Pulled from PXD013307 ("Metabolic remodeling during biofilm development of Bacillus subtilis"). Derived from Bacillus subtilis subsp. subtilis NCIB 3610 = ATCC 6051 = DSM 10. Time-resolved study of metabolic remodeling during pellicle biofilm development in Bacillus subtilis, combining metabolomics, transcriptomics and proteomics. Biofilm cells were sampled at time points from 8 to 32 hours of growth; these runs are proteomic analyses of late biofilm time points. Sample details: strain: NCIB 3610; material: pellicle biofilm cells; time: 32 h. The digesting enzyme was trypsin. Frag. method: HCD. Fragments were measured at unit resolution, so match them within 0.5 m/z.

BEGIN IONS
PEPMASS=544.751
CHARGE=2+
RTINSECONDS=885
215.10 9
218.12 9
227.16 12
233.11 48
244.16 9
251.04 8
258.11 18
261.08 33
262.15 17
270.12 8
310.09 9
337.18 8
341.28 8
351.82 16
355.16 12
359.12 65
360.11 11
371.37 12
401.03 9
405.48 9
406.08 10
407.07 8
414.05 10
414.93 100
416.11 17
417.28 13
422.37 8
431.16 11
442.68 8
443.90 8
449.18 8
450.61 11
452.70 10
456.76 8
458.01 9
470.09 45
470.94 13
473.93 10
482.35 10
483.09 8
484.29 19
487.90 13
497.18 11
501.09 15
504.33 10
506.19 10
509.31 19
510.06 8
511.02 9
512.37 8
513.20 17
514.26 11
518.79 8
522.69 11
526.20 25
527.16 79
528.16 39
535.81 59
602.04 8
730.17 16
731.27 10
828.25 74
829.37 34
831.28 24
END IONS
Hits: {"MEPEKDPDK": "near certain, 99%"}
PTMs: none; Elemental formula: C45H73N11O18S; Monoisotopic mass: 1087.4856 Da; Explained intensity: 38%; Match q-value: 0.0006
Fragment matches:
233.11	a_2
261.08	b_2
341.28	y_3-18
359.12	y_3
360.11	y_3 iso1
414.93	y_7^2
535.81	precursor-18^2
730.17	b_6
828.25	y_7
829.37	y_7 iso1